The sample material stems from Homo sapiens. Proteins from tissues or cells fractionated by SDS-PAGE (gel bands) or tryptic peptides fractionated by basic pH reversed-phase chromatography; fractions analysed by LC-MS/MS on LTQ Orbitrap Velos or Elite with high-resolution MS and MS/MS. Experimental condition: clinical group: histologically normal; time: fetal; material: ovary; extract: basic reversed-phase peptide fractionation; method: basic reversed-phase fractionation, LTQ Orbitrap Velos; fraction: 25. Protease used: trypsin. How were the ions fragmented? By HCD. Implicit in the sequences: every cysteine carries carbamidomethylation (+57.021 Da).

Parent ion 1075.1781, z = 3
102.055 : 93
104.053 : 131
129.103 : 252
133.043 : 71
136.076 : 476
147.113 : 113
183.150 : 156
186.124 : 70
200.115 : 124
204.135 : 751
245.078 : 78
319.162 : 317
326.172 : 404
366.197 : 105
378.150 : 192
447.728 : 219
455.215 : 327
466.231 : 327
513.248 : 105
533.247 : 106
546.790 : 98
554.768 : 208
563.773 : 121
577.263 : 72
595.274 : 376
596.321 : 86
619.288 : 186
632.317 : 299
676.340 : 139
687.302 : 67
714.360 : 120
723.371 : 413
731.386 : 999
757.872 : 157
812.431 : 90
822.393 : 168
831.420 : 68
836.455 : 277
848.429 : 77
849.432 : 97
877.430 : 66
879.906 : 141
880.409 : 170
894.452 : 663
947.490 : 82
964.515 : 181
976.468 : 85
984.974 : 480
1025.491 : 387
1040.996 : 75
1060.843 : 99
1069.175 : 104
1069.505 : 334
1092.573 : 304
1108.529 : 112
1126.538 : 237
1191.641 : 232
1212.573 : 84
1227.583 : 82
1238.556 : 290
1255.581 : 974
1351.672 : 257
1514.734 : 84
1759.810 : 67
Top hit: [+43.0058]-RGFEVVYMTEPIDEYCVQQLKEFDGK [confident]
Chemical formula: C143H215N35O46S2
Monoisotopic mass: 3222.5002 Da
Intensity explained: 92%
Cleavages seen: 22 of 25
Measured neutral mass: 3222.512 Da
Stretches of unproven order: G2-E4, P11-I12
Identified fragments:
| m/z | ion |
|---|---|
| 731.39 | b6 |
| 1255.58 | b10 |
| 204.14 | y2 |
| 894.45 | b7 |
| 984.97 | y16++ |
| 136.08 | Imm-Y |
| 723.37 | y6 |
| 326.17 | int PID |
| 1025.49 | b8 |
| 595.27 | y5 |
| 1069.51 | p-NH3+++ |
| 466.23 | y4 |
| 455.22 | int EPID |
| 319.16 | y3 |
| 1092.57 | y9 |
| 632.32 | b5 |
| 1238.56 | b10-NH3 |
| 836.46 | y7 |
| 1351.67 | y11 |
| 129.10 | y1-H2O |
| 1126.54 | b9 |
| 1191.64 | y10 |
| 447.73 | b7++ |
| 554.77 | b9-H2O++ |
| 619.29 | b10-H2O++ |
| 964.52 | y8 |
| 880.41 | y14++ 13C |
| 822.39 | y13++ |
| 757.87 | y12++ |
| 879.91 | y14++ |
| 676.34 | y11++ |
| 104.05 | Imm-M |
| 200.12 | b1 |
| 563.77 | b9++ |
| 714.36 | b6-NH3 |
| 147.11 | y1 |
| 1108.53 | b9-H2O |
| 533.25 | b4 |
| 513.25 | b8++ |
| 366.20 | b6++ |
| 1069.18 | p-H2O+++ |
| 546.79 | y9++ |
| 102.06 | Imm-E |
| 596.32 | y10++ |
| 976.47 | y16-NH3++ |
| 1514.73 | y12 |
| 947.49 | y8-NH3 |
| 1227.58 | a10 |
| 245.08 | int DE |
| 577.26 | y5-H2O |
| 133.04 | Imm-C(cam) |
| 186.12 | y2-H2O |
| 877.43 | b7-NH3 |